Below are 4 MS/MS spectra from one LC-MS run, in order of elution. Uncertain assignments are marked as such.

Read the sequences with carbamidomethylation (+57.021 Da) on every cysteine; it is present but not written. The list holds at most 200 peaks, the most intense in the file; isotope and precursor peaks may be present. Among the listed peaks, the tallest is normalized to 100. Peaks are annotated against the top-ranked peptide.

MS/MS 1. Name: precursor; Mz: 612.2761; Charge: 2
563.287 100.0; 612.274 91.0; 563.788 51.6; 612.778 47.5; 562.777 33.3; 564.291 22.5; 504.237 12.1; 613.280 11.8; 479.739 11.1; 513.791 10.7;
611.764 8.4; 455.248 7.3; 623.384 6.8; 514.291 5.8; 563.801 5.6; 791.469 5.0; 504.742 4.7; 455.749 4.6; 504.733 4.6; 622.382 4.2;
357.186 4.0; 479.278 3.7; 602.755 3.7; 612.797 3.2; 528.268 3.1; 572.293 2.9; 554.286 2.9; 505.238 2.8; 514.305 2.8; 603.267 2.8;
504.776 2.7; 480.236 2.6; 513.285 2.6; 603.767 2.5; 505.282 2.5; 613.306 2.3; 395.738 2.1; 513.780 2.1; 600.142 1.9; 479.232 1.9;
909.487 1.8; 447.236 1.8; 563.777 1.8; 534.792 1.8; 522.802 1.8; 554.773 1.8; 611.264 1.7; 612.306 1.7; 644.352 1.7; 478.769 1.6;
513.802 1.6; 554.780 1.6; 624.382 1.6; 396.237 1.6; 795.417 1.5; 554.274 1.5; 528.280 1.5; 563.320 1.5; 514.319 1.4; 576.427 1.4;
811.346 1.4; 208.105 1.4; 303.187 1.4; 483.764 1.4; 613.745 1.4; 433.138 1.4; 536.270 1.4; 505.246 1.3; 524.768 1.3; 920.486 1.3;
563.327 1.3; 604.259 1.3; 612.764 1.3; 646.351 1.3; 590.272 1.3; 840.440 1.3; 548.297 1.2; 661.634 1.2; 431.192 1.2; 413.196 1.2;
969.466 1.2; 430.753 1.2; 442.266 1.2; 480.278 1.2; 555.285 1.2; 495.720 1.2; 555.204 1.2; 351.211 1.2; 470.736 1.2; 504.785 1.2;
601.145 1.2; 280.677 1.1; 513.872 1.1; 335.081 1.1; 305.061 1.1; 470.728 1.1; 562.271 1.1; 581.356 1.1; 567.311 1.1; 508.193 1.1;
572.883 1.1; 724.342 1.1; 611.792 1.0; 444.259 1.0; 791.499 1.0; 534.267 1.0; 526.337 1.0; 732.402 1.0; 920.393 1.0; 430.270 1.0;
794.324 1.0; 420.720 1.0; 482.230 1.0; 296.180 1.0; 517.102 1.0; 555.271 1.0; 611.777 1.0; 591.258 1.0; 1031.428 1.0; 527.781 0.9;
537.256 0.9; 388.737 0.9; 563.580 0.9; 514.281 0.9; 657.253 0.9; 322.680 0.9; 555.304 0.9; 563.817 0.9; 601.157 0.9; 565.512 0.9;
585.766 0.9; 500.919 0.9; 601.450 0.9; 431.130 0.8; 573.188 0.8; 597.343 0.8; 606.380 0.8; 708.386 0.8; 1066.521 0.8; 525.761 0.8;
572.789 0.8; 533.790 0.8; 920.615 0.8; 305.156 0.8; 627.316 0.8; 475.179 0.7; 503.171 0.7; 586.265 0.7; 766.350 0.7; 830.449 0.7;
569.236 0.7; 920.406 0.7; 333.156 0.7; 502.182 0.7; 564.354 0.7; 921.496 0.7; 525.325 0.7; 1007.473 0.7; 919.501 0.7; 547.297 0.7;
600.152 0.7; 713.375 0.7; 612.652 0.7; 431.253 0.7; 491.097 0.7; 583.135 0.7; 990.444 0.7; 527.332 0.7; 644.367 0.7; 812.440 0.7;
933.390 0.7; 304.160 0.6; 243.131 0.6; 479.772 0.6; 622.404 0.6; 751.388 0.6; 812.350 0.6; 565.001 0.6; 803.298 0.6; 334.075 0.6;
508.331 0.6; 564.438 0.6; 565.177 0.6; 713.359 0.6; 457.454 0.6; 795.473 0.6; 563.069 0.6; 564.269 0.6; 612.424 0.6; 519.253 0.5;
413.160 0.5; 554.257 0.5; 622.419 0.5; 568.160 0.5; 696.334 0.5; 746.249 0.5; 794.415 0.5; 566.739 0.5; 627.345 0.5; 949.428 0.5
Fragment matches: y2 = 304.160, y4 = 547.297, y5 = 644.352, y5++ = 322.680, y6 = 811.346, y8 = 1007.473, y8++ = 504.237, b4 = 413.196, b8 = 920.393, y5-NH3 = 627.316, y6-H3PO4 = 713.375, y6-NH3 = 794.324, y6-H3PO4++ = 357.186, y7-H3PO4 = 812.440, y8-H3PO4 = 909.487, y8-NH3 = 990.444, y8-H3PO4++ = 455.248, y8-NH3++ = 495.720, b5-H3PO4 = 482.230, b9-H2O = 1031.428, precursor-H3PO4++ = 563.287, precursor-H2O++ = 603.267, precursor++ = 612.274, int S(+79.97)PSR = 508.193, y8-H3PO4++ M+1 = 455.749, y8++ M+1 = 504.742, precursor-H2O++ M+1 = 603.767, y6 M+1 = 812.350
Top candidate: SEPVS(+79.97)PSRER
Est. probability: 0.75
Competing matches: SEPVSPS(+79.97)RER (0.10)
Source protein: Myocyte-specific enhancer factor 2D (MEF2D, Q14814) | Measured neutral mass: 1222.538 Da

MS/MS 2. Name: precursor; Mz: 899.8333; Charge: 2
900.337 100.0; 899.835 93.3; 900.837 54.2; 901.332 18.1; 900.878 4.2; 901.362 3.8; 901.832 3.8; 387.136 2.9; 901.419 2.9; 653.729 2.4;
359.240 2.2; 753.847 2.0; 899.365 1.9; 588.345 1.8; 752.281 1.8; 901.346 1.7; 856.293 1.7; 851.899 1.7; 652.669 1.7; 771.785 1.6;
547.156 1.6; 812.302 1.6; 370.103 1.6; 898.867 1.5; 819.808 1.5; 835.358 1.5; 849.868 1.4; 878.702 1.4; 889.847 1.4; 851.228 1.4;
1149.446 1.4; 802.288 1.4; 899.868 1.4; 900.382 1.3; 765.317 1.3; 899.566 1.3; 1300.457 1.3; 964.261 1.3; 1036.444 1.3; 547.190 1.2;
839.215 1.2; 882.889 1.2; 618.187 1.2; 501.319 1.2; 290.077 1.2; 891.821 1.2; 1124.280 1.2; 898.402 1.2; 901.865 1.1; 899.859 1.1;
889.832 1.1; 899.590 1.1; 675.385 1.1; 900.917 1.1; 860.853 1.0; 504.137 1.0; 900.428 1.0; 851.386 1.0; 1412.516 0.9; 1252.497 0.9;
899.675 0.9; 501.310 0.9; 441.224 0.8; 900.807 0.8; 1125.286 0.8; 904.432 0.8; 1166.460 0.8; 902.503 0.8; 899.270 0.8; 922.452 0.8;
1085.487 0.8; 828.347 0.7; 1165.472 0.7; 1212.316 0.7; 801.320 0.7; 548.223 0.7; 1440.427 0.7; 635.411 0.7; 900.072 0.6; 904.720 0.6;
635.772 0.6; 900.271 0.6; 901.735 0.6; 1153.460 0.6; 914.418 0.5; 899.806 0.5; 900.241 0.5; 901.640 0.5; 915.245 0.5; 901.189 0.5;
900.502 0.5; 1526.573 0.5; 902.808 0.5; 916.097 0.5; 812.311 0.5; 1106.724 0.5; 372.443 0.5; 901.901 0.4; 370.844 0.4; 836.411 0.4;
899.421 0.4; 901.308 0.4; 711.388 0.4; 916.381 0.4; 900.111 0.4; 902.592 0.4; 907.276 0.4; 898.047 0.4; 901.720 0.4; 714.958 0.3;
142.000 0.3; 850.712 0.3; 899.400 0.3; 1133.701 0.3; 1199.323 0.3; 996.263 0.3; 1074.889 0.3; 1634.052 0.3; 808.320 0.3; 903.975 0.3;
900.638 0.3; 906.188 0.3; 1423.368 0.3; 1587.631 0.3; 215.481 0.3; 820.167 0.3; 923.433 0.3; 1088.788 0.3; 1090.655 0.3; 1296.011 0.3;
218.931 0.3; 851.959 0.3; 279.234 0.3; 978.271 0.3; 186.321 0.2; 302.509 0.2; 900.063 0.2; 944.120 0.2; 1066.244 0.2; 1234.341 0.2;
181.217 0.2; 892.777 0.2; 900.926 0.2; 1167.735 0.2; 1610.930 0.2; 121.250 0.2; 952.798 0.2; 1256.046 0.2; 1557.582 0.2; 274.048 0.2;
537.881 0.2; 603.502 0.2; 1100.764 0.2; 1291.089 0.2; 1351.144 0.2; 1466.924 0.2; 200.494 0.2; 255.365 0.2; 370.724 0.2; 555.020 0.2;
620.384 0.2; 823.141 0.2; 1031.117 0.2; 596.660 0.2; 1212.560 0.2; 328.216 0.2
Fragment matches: y3 = 359.240, y5 = 501.310, y6 = 588.345, y7 = 675.385, y9 = 922.452, y10 = 1165.472, y11 = 1252.497, y12 = 1412.516, y14++ = 819.808, b3 = 387.136, b4 = 547.156, b7 = 964.261, b8 = 1124.280, b12 = 1440.427, y9-H2O = 904.432, precursor++ = 899.835, b8 M+1 = 1125.286
Top candidate: CPECSY(+79.97)SCSSAAALR
Est. probability: 0.95
Source protein: Zinc finger protein 64 (ZFP64, Q9NTW7) | Measured neutral mass: 1797.652 Da

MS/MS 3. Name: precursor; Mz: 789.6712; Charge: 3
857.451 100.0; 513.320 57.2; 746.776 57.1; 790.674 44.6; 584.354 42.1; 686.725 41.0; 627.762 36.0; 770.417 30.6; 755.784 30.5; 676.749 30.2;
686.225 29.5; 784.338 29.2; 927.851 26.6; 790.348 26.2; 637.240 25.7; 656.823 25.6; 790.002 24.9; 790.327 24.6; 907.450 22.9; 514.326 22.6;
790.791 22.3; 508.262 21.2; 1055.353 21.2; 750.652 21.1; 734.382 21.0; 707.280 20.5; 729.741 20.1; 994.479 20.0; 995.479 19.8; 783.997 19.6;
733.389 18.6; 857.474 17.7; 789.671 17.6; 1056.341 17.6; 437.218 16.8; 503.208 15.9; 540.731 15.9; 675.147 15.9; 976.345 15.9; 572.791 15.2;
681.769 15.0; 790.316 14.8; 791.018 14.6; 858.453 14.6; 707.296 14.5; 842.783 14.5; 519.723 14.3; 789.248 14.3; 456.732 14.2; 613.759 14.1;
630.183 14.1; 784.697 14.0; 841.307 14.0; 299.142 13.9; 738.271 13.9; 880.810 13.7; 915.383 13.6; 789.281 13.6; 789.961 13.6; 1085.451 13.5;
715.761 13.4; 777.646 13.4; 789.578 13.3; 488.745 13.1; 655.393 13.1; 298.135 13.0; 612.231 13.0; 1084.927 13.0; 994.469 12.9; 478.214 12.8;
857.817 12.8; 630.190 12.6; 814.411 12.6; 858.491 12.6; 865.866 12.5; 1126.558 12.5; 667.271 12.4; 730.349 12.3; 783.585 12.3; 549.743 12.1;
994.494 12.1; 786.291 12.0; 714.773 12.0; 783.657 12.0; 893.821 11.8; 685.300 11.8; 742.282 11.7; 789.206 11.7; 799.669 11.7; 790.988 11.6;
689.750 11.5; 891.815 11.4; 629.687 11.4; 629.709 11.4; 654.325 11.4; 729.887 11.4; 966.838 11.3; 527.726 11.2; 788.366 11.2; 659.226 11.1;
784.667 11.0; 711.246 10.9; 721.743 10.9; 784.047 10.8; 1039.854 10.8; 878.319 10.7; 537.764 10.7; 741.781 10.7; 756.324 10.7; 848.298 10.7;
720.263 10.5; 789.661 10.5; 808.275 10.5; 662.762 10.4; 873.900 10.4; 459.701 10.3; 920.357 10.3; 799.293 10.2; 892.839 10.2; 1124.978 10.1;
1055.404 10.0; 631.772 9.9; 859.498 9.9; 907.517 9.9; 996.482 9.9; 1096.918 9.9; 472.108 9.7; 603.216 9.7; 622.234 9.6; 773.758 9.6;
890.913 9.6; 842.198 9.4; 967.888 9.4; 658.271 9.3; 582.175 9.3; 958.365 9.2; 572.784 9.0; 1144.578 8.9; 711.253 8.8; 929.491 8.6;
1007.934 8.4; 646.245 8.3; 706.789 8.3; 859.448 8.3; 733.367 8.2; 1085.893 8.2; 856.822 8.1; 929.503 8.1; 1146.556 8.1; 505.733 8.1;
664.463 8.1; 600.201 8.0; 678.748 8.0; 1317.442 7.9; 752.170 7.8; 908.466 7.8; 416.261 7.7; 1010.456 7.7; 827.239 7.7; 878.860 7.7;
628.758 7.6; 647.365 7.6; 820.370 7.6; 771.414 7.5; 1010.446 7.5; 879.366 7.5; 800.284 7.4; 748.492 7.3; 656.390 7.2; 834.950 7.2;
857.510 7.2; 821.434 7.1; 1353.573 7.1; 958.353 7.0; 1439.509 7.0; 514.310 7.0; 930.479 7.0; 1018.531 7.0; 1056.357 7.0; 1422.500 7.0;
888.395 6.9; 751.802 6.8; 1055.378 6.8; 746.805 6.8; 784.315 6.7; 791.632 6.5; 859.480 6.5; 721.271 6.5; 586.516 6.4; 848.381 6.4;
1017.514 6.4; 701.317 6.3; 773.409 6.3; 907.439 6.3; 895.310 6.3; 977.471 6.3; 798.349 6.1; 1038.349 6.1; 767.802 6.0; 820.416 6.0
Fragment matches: y3 = 416.261, y4 = 513.320, y5 = 584.354, y6 = 655.393, y7 = 770.417, y8 = 857.451, y10++ = 508.262, y11 = 1144.578, y11++ = 572.791, y13++ = 656.823, b7 = 808.275, b8 = 895.310, b9 = 1055.353, b11++ = 612.231, b12++ = 676.749, b13 = 1439.509, b13++ = 720.263, b14++ = 755.784, b15++ = 799.293, b16++ = 856.822, b18++ = 927.851, y11-H2O = 1126.558, y17-NH3++ = 890.913, b10-H3PO4++ = 527.726, b11-H2O++ = 603.216, b12-H3PO4++ = 627.762, b13-H2O++ = 711.246, b14-H3PO4++ = 706.789, b14-H2O++ = 746.776, b18-H3PO4++ = 878.860, precursor-H2O+++ = 783.657, precursor-NH3+++ = 783.997, precursor+++ = 789.671, y4 M+1 = 514.326, y7 M+1 = 771.414, precursor-NH3+++ M+1 = 784.338, precursor-NH3+++ M+2 = 784.667, precursor+++ M+1 = 790.002, b18-H3PO4++ M+1 = 879.366
Top candidate: S(+79.97)VSESHTSCPAESASDAAPLQR
Est. probability: 0.40
Competing matches: SVS(+79.97)ESHTSCPAESASDAAPLQR (0.20); SVSES(+79.97)HTSCPAESASDAAPLQR (0.20); SVSESHT(+79.97)SCPAESASDAAPLQR (0.10)
Source protein: TBC1 domain family member 22A (TBC1D22A, Q8WUA7) | Measured neutral mass: 2365.992 Da

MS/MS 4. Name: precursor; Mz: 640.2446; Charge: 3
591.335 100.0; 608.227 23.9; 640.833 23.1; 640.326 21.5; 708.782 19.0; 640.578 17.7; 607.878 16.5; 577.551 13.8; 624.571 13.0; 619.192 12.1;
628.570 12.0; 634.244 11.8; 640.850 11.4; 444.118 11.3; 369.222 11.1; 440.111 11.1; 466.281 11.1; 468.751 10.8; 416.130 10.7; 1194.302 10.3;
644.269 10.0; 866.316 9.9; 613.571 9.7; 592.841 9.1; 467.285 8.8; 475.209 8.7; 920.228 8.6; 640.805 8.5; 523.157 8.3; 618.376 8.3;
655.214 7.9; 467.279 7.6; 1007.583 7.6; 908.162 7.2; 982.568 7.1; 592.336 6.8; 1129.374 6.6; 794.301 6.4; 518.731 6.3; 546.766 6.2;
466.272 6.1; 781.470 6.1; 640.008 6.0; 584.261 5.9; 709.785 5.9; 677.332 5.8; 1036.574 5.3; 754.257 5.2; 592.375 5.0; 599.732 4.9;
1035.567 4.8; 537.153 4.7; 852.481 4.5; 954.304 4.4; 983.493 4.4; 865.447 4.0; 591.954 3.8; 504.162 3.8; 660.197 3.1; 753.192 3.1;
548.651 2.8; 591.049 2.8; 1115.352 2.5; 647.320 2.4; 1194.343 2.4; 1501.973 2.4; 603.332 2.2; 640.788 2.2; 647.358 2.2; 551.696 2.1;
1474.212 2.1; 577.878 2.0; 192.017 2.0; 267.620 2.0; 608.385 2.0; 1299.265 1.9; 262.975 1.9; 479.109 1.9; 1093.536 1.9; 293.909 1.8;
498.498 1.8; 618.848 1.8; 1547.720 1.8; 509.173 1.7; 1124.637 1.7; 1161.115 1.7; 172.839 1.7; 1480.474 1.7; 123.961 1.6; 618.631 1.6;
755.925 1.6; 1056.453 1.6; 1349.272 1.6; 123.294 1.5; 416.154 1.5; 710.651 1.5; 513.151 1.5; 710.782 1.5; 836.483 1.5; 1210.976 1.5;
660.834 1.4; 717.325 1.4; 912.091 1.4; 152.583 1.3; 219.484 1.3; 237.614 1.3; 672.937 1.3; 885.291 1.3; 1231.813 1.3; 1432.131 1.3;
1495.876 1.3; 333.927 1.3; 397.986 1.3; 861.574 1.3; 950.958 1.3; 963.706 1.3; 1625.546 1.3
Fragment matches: y3 = 369.222, y4 = 466.281, y5 = 603.332, y9++ = 644.269, y10++ = 708.782, precursor-H2O+++ = 634.244
Top candidate: STAY(+79.97)EDYYY(+79.97)HPPPR
Est. probability: 0.25
Competing matches: STAY(+79.97)EDY(+79.97)YYHPPPR (0.25); STAY(+79.97)EDYY(+79.97)YHPPPR (0.10); S(+79.97)TAYEDY(+79.97)YYHPPPR (0.05)
Measured neutral mass: 1917.712 Da

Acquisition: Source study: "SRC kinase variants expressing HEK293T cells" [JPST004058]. The sample material stems from Homo sapiens. Conditions of this sample: strain: HEK293T; material: cell lysate; extract: TiO2 phosphopeptide enrichment. The protein sample was treated with trypsin for digestion.